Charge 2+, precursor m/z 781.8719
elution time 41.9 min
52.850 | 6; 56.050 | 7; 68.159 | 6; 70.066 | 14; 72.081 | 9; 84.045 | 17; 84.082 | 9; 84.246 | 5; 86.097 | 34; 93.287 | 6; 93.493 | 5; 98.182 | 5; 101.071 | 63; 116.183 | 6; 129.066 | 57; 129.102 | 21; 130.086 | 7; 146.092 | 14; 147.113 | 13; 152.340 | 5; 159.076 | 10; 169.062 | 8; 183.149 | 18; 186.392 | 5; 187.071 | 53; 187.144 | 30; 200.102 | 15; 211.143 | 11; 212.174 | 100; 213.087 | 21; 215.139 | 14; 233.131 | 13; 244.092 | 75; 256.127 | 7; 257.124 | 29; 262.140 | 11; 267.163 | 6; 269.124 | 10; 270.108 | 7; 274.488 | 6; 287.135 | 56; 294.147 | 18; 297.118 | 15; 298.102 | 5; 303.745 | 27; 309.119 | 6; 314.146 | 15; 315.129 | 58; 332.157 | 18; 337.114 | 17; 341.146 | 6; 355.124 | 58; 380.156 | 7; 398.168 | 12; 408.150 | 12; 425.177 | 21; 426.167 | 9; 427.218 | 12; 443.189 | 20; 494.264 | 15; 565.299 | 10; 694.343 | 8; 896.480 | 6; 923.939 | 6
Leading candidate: GEGAQPITDEASLM[Oxidation]K
P(correct): 0.99
Competing matches: none in contention
Modified residues: oxidation on M14
Monoisotopic mass: 1561.7294 Da
Precursor mass error: -0.1 ppm
Neutral mass: 1561.729 Da
Order not shown by the fragments: G1-E2, P6-D9, S12-L13
Peak identities:
ion	m/z
b3	244.092
imm. Q	101.071
b4	315.129
a4	287.135
b2	187.071
imm. L/I	86.097
int. GAQ	257.124
b5-18	425.177
y1-18	129.102
b5	443.189
y2	294.147
imm. E-18	84.045
y4	494.264
b4-18	297.118
imm. P	70.066
y1	147.113
int. PITD	427.218
y5	565.299
a2	159.076
imm. K-17	84.082
b2-18	169.062
y6	694.343
y1-17	130.086

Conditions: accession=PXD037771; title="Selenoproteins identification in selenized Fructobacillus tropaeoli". Organism of origin: Fructobacillus tropaeoli. The sample: strain: CRL 2034; material: cell-free extract; medium: MRSf; time: 24 h growth; extract: size-exclusion chromatography selenium peak fraction, trypsin digest. Digest: trypsin. Fragmentation: HCD; instrument: Q Exactive HF.